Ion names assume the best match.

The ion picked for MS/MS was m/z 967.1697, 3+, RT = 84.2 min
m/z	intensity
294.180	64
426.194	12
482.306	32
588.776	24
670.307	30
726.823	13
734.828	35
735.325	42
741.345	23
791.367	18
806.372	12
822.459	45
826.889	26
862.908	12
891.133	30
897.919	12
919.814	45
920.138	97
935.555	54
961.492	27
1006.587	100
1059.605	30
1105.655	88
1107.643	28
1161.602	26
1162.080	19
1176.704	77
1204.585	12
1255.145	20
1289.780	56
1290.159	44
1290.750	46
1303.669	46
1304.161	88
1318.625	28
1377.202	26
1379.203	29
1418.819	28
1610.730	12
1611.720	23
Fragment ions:
294.18 → y2
822.46 → y6
935.56 → y7
1006.59 → y8
1105.66 → y9
1176.70 → y10
1289.78 → y11
1418.82 → y12
1379.20 → y24^2+
919.81 → y24^3+
1204.59 → b12
1318.63 → b13
741.35 → b14^2+
1610.73 → b15
897.92 → b17^2+
1303.67 → b24^2+
1377.20 → b25^2+
961.49 → precursor-17^3+
1304.16 → b24^2+ isotope
1611.72 → b15 isotope
Possible identities:
#1 AAPGSQRYSQTGNYELAVALSRWVFK - fairly confident, 90%
Formula: C131H199N37O38
Precursor mass error: +3.3 ppm
Explained intensity: 60%
Bonds covered: 12 of 25
Protein: Dolichyl-diphosphooligosaccharide--protein glycosyltransferase 48 kDa subunit (DDOST, P39656)
Protein positions: 276-301
Species: Homo sapiens
Residues the ladder does not order: P3-G12, S21-V24

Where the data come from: The sample was sourced from Homo sapiens. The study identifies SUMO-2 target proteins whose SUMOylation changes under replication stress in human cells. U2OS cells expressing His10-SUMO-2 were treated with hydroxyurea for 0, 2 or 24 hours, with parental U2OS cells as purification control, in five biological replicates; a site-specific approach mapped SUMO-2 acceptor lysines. The sample: strain: U2OS; treatment: hydroxyurea; time: 24 h; extract: His10-SUMO-2 conjugate purification (denaturing). Enzyme: trypsin. Which fragmentation method? HCD.